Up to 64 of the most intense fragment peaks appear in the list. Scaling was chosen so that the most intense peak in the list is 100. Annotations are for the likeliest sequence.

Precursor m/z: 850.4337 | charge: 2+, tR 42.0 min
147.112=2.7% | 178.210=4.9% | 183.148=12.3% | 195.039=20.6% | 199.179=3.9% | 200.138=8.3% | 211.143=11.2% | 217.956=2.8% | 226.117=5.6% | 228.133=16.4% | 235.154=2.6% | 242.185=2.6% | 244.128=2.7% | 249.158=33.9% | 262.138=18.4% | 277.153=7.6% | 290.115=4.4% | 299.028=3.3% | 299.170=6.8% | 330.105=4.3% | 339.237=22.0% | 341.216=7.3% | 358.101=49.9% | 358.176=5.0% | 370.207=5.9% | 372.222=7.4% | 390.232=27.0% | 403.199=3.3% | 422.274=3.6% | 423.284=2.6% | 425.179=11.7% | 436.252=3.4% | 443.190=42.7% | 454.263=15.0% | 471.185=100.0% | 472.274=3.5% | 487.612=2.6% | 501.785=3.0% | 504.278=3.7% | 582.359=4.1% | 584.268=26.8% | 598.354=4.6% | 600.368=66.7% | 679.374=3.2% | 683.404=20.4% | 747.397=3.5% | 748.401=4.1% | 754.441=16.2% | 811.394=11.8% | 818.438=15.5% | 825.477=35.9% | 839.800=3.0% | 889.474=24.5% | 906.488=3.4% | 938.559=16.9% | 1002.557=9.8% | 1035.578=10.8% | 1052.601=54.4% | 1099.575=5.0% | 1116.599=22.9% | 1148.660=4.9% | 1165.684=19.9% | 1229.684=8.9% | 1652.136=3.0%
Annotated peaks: 147.112 = y1 | 262.138 = y2 | 390.232 = y3 | 600.368 = y5 | 747.397 = y6 | 818.438 = y7 | 889.474 = y8 | 1002.557 = y9 | 501.785 = y9^2 | 1116.599 = y10 | 1229.684 = y11 | 195.039 = b2 | 358.101 = b3 | 471.185 = b4 | 584.268 = b5 | 811.394 = b7 | 244.128 = y2-H2O | 372.222 = y3-H2O | 582.359 = y5-H2O | 683.404 = y6-CH4SO | 754.441 = y7-CH4SO | 825.477 = y8-CH4SO | 938.559 = y9-CH4SO | 1052.601 = y10-CH4SO | 1099.575 = y10-NH3 | 1165.684 = y11-CH4SO | 330.105 = a3 | 443.190 = a4 | 183.148 = int(PI-CO) | 200.138 = int(IN-CO) | 211.143 = int(PI) | 228.133 = int(IN) | 242.185 = int(IK) | 249.158 = int(YL-CO) | 277.153 = int(YL) | 290.115 = int(AAM[Oxidation]) | 299.170 = int(NLA) | 339.237 = int(PIK) | 341.216 = int(LIN) | 358.176 = int(M[Oxidation]PI) | 370.207 = int(NLAA) | 403.199 = int(LAAM[Oxidation]) | 454.263 = int(PIKD) | 504.278 = int(YLIN)
Best match: GDYLINLAAM[Oxidation]PIKDK, carrying a sodium ion in place of a proton (+21.982 Da) at an undetermined site, high
Protein: Pyruvate kinase (Fjoh_1141, A5FKV1) | Species: Flavobacterium johnsoniae | Observed mass: 1698.853 Da

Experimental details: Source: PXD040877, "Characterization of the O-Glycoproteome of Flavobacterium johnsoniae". The biological material was derived from Flavobacterium johnsoniae UW101. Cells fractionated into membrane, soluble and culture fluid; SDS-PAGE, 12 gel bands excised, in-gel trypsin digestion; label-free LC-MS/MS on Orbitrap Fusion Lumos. Sample conditions: strain: UW101; material: soluble fraction; extract: SDS-PAGE gel bands, trypsin digest. enzyme=trypsin. Which instrument? Orbitrap Fusion Lumos.